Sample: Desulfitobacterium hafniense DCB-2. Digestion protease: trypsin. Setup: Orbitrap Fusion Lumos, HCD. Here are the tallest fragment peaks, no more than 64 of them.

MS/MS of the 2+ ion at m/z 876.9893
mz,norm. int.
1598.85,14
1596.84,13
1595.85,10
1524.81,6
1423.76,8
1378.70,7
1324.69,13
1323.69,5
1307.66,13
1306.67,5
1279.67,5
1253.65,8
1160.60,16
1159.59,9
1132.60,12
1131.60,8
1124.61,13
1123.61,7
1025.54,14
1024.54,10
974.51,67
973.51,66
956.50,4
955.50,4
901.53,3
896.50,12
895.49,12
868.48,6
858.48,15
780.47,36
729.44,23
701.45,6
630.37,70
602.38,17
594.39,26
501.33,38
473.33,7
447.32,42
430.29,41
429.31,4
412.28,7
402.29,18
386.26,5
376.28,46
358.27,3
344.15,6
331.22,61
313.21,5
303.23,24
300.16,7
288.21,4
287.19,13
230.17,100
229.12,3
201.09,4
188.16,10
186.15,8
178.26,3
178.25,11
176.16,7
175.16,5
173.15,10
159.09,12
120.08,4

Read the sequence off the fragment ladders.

The neutral mass calculated from the precursor m/z 876.9893 and charge 2+ is 1751.964 Da.

y-ion series, C-terminus onward, starting at 19.018 (water plus a proton):
y1 376.28: +357.26 = K(+229.16)
y2 447.32: +71.04 = A
y3 594.39: +147.07 = F
y4 780.47: +186.08 = W
y5 895.49: +115.02 = D
y6 1024.54: +129.05 = perhaps E
y7 1123.61: +99.07 = V
y9 1323.69: +200.08 = a gap consistent with A + E
End of the y ladder to MH+: 429.28 = a gap consistent with L/I + S, or T + V, after taking off the terminal +229.16

Take a proton (1.007) as the start and read the b series from the N-terminus:
b1 331.22: +330.21 = T with the terminal +229.16
b2 430.29: +99.07 = V
b3 501.33: +71.04 = A
b4 630.37: +129.04 = E
b5 729.44: +99.07 = V
b6 858.48: +129.04 = perhaps E
b7 973.51: +115.03 = D
b8 1159.59: +186.08 = W
b9 1306.67: +147.08 = F
From the final b ion to the full peptide (MH+, water subtracted): 428.29 = a gap consistent with A + K(+229.16)

Together the steps give [TMT6plex]-TVAEV[129.04 Da]DWFAK[TMT6plex], with each open stretch written as its mass.

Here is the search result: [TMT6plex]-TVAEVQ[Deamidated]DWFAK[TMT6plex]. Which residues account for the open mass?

Q[Deamidated] accounts for the 129.04 gap (calc. 129.043).
Whole peptide: calculated 1751.950 Da, measured 1751.964.

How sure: 99%
Peak annotations: [(376.28, "y1"), (447.32, "y2"), (594.39, "y3"), (780.47, "y4"), (895.49, "y5"), (1024.54, "y6"), (1123.61, "y7"), (1323.69, "y9"), (331.22, "b1"), (430.29, "b2"), (501.33, "b3"), (630.37, "b4"), (729.44, "b5"), (858.48, "b6"), (973.51, "b7"), (1159.59, "b8"), (1306.67, "b9"), (358.27, "y1-H2O"), (429.31, "y2-H2O"), (412.28, "b2-H2O"), (955.50, "b7-H2O"), (303.23, "a1"), (402.29, "a2"), (473.33, "a3"), (602.38, "a4"), (701.45, "a5"), (1131.60, "a8"), (201.09, "int. AE"), (229.12, "int. EV"), (300.16, "int. VAE"), (344.15, "int. VQ[Deamidated]D"), (120.08, "immonium F"), (159.09, "immonium W"), (230.17, "tag ion"), (896.50, "y5 isotope"), (974.51, "b7 isotope")]